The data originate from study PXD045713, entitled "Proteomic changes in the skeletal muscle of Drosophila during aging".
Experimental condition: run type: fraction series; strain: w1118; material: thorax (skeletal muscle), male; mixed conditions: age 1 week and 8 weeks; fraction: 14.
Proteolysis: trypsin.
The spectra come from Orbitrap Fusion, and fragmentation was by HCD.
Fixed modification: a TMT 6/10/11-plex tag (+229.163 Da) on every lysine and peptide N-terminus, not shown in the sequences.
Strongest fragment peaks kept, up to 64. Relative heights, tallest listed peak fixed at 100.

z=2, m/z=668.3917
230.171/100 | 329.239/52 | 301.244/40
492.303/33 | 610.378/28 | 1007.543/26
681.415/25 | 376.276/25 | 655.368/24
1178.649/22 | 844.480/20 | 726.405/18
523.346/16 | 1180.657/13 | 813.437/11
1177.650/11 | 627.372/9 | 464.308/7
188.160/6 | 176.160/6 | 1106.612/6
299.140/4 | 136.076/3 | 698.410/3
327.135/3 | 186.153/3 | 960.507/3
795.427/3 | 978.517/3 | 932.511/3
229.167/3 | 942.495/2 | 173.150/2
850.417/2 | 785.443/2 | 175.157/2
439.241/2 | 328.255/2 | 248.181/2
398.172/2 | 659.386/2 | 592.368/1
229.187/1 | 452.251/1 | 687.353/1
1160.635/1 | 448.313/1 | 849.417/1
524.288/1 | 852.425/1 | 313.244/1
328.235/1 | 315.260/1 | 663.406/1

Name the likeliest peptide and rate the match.
1) VYYASFK: secure, 99%

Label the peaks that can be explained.
- y(1), 376.276
- y(2), 523.346
- y(3), 610.378
- y(4), 681.415
- y(5), 844.480
- y(6), 1007.543
- b(1), 329.239
- b(2), 492.303
- b(3), 655.368
- b(4), 726.405
- b(5), 813.437
- b(6), 960.507
- y(3)-H2O, 592.368
- y(4)-H2O, 663.406
- b(5)-H2O, 795.427
- b(6)-H2O, 942.495
- a(1), 301.244
- a(2), 464.308
- a(3), 627.372
- a(4), 698.410
- a(5), 785.443
- a(6), 932.511
- parent-H2O^2, 659.386
- internal YY-CO, 299.140
- internal YY, 327.135
- internal YYA, 398.172
- Y immonium, 136.076
- cleaved tag, 230.171

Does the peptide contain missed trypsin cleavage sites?
None present.

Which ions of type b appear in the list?
b1, b2, b3, b4, b5 and b6.

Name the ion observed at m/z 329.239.
Ion b(1) is the peak at m/z 329.239: the first residue (V), charge 1+.

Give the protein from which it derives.
RH54067p (CG9498, Q8SXE7), residues 325 to 331; it is shared, with other genes numbering 1.